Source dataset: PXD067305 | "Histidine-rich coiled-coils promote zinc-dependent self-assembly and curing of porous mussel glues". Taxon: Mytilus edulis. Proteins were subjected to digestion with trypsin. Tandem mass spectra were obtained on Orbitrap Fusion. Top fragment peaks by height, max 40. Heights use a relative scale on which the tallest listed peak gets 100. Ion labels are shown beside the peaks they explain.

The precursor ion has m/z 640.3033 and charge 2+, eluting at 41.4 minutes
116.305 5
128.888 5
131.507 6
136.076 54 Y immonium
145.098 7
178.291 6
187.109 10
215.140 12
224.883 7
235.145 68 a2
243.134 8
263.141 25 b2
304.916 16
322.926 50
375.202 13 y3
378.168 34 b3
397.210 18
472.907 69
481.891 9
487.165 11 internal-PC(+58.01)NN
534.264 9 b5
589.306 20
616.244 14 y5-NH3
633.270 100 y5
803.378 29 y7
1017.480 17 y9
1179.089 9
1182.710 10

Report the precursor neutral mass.
Taking the proton mass 1.00728 off the m/z and then multiplying by 2 gives 1278.592 Da.

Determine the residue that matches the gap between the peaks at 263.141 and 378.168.
The interval measures 115.027 and matches aspartate (D), residue mass 115.027.

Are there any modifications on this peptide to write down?
Yes. Reportable: carboxymethylation on C8.

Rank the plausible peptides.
{"YVDVGIPC(+58.01)NNK": "very high"}

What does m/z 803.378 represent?
The identity of the m/z 803.378 peak is y7: the last 7 residues (GIPCNNK), charge 1+.